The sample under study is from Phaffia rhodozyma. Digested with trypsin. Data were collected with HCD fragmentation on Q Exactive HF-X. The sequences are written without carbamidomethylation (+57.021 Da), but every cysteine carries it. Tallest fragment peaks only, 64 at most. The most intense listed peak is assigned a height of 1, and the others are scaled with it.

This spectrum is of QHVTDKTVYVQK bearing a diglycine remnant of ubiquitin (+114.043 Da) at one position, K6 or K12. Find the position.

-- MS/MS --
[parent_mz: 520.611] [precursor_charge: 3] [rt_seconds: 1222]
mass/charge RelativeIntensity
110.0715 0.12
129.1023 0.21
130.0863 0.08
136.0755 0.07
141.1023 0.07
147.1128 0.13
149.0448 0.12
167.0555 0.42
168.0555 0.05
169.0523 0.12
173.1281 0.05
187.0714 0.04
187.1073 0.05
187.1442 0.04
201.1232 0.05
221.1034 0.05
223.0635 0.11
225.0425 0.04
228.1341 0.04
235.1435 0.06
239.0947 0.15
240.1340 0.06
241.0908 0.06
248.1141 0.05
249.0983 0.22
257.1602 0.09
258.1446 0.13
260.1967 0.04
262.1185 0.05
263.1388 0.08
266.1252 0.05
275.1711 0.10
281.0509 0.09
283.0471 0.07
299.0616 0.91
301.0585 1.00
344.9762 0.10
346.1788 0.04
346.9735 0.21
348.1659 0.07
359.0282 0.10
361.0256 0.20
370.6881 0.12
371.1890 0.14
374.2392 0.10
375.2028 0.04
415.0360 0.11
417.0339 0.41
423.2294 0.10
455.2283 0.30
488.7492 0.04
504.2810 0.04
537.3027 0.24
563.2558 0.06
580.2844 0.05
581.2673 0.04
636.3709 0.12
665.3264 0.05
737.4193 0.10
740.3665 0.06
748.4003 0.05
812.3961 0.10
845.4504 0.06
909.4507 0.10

The modification is located at K6, i.e. QHVTDK(+114.04)TVYVQK. The site that agrees with y1+ at 147.1128, y4+ at 537.3027 and y5+ at 636.3709 is K6 and not K12.

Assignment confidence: 99%
Explained peaks: y1+ (147.1128) | y2+ (275.1711) | y3+ (374.2392) | y4+ (537.3027) | y5+ (636.3709) | y6+ (737.4193) | b2+ (266.1252) | b5+ (581.2673) | y1-H2O+ (129.1023) | y1-NH3+ (130.0863) | y2-H2O+ (257.1602) | y2-NH3+ (258.1446) | b2-H2O+ (248.1141) | b2-NH3+ (249.0983) | b3-NH3+ (348.1659) | b5-H2O+ (563.2558) | imm. H (110.0715) | imm. Y (136.0755)